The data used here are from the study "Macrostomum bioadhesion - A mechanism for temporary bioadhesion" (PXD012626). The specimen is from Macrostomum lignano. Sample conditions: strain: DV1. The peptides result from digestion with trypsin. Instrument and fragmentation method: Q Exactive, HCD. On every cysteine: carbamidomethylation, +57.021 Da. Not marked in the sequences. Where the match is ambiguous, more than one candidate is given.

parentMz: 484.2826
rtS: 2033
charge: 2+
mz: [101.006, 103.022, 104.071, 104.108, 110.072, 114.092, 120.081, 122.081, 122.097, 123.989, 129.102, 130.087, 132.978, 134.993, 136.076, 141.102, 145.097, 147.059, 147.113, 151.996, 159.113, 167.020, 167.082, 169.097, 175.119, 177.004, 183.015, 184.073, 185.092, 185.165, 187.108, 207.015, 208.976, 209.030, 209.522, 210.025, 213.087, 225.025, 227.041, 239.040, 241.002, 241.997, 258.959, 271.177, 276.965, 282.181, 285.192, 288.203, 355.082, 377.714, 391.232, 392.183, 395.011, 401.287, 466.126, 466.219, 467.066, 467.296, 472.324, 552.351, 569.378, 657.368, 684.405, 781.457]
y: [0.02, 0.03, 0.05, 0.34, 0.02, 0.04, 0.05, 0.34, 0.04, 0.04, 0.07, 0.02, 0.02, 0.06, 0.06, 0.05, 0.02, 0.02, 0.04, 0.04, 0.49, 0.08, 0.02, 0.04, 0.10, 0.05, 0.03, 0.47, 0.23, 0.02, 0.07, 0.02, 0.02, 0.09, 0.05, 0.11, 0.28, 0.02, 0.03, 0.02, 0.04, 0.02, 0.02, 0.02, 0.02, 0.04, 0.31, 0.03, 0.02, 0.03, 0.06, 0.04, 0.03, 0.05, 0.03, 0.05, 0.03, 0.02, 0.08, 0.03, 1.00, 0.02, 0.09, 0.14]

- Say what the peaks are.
  159.113 (a2); 169.097 (b2-H2O); 175.119 (y1); 185.092 (internal-PD-CO); 187.108 (b2); 213.087 (internal-PD); 271.177 (y2-NH3); 282.181 (internal-PAI); 285.192 (y5++); 288.203 (y2); 391.232 (y7++); 401.287 (y3); 472.324 (y4); 552.351 (y5-NH3); 569.378 (y5); 684.405 (y6); 781.457 (y7)

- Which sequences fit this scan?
  #1 SVPDPAIIR | 99%

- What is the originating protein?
  Sm domain-containing protein (BOX15_Mlig003684g1, A0A267EZA0), residues 87 to 95.

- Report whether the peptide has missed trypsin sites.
  It has none.

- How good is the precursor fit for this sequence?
  The calculated value is m/z 484.2822, and the resulting error is +0.8 ppm.